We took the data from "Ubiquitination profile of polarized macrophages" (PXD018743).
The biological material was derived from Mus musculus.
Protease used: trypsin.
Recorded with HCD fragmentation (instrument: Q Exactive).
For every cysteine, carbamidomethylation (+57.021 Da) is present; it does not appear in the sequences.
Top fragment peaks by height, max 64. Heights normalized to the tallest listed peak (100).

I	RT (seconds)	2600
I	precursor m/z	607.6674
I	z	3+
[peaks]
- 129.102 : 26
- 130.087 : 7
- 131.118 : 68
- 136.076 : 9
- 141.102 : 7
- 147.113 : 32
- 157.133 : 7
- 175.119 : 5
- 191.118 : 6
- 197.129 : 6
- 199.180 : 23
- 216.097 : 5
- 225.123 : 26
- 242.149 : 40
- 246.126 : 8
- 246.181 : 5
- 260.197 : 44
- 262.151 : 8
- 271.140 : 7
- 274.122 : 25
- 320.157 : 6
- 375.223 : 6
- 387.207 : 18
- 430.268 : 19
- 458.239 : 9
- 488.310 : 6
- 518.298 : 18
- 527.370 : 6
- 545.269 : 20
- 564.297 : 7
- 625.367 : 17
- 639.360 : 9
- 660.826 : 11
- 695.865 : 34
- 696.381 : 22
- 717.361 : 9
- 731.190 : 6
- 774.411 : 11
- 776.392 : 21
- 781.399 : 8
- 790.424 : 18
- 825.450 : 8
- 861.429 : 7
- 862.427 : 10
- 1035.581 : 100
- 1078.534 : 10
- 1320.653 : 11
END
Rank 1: LQSSQK[+114.0429]PLEAHLDLK [secure]
Intensity explained: 50%
Bond coverage: 9 of 14
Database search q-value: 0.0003
Labelled peaks: 147.11 -> y1 | 260.20 -> y2 | 375.22 -> y3 | 488.31 -> y4 | 625.37 -> y5 | 825.45 -> y7 | 1035.58 -> y9 | 518.30 -> y9²⁺ | 639.36 -> y10²⁺ | 790.42 -> y13²⁺ | 242.15 -> b2 | 781.40 -> b13²⁺ | 129.10 -> y1-H2O | 130.09 -> y1-NH3 | 225.12 -> b2-NH3 | 216.10 -> internal-QS | 458.24 -> internal-SQK[+114.0429] | 545.27 -> internal-SSQK[+114.0429]